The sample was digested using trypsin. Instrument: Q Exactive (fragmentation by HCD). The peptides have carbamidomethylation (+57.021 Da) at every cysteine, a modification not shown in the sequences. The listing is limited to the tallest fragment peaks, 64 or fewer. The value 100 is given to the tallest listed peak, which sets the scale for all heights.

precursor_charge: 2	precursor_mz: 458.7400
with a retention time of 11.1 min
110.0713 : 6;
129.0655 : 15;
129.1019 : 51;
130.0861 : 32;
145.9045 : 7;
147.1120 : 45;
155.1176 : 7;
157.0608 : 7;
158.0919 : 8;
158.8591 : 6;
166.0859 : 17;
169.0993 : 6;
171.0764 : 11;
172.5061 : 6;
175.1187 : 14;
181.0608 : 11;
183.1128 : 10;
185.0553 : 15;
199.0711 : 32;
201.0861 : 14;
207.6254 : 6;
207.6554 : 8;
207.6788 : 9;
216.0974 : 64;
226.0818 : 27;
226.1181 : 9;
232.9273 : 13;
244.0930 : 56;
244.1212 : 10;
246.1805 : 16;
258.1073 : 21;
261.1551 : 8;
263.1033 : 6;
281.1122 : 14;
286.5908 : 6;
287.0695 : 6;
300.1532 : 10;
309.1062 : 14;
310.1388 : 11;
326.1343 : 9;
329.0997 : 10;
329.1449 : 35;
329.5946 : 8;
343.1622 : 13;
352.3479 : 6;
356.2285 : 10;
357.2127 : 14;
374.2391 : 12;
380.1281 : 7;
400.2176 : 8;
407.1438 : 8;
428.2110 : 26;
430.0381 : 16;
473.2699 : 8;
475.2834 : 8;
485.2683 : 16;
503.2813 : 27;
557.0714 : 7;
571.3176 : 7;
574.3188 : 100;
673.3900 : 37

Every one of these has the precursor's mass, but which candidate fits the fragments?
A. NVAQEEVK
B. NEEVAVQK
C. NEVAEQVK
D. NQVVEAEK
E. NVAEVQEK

Candidate C, NEVAEQVK.

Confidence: 99%
Fragment annotation: {"y1-H2O+": 129.1019, "y1-NH3+": 130.0861, "y1+": 147.1120, "internal-AE": 201.0861, "a2+": 216.0974, "b2-H2O+": 226.0818, "b2+": 244.0930, "y2+": 246.1805, "internal-EQ": 258.1073, "internal-EVA": 300.1532, "b3-NH3+": 326.1343, "internal-AEQ": 329.1449, "b3+": 343.1622, "y3-H2O+": 356.2285, "y3-NH3+": 357.2127, "y3+": 374.2391, "internal-VAEQ": 428.2110, "y4-H2O+": 485.2683, "y4+": 503.2813, "y5+": 574.3188, "y6+": 673.3900}